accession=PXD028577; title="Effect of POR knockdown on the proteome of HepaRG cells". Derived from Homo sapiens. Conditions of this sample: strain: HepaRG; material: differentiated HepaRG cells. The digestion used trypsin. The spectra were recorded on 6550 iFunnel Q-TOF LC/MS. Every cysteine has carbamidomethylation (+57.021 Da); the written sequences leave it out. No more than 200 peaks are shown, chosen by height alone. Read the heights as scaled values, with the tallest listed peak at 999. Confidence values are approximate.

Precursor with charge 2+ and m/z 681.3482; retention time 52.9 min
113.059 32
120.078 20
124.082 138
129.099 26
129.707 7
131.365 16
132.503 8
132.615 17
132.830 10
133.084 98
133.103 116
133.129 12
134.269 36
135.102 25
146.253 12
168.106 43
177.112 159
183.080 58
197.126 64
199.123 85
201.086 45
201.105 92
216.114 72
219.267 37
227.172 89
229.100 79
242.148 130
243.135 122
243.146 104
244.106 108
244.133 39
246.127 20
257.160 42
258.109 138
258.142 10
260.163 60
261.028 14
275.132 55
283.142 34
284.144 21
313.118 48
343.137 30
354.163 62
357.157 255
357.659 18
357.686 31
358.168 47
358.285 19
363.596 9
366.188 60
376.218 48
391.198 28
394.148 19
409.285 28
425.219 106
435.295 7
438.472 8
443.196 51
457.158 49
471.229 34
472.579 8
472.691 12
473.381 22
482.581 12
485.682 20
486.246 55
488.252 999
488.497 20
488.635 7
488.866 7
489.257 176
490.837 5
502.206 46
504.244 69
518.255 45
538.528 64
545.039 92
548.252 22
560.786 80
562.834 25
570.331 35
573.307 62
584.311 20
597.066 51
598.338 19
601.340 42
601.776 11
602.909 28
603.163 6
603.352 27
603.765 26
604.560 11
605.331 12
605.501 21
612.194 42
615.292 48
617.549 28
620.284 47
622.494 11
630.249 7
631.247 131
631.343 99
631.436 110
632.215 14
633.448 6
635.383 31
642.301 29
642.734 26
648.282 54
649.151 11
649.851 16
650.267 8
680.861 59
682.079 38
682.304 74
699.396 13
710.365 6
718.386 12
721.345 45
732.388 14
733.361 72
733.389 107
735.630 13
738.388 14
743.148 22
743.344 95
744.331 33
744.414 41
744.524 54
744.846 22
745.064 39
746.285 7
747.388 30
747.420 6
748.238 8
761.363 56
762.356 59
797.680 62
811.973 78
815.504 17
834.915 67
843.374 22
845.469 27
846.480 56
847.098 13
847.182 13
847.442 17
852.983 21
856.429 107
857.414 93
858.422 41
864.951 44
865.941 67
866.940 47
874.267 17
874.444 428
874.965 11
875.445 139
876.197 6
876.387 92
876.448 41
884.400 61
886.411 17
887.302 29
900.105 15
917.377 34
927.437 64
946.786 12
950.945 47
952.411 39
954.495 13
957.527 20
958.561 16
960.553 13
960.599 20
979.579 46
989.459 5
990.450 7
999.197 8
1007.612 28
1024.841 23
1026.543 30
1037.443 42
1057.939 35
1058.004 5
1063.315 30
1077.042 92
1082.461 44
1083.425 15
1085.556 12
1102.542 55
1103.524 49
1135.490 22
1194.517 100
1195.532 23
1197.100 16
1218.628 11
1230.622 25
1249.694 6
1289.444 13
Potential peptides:
- QEFGWLIPMQL 99%
Modifications: none; Molecular formula: C65H96N14O16S; Calculated monoisotopic mass: 1360.6849 Da; Precursor mass error: -2.3 ppm; Intensity explained: 33%; Cleavages seen: 8 of 10; Organism: Homo sapiens; Measured neutral mass: 1360.682 Da; Peptide ends: one end was not made by the enzyme; Residues whose order the peaks leave open: Q1-E2, G4-W5
Identified fragments: y2 = 260.163, y3 = 391.198, y4 = 488.252, y5 = 601.340, y8 = 957.527, b2 = 258.109, b5 = 648.282, b6 = 761.363, b7 = 874.444, b9 = 1102.542, b10 = 1230.622, y2-H2O = 242.148, y2-NH3 = 243.135, y4-NH3 = 471.229, y5-NH3 = 584.311, b5-NH3 = 631.247, b6-H2O = 743.344, b6-NH3 = 744.331, b7-H2O = 856.429, b7-NH3 = 857.414, a5 = 620.284, int PMQ = 357.157, b7-NH3 M+1 = 858.422, b7 M+1 = 875.445, b7 M+2 = 876.448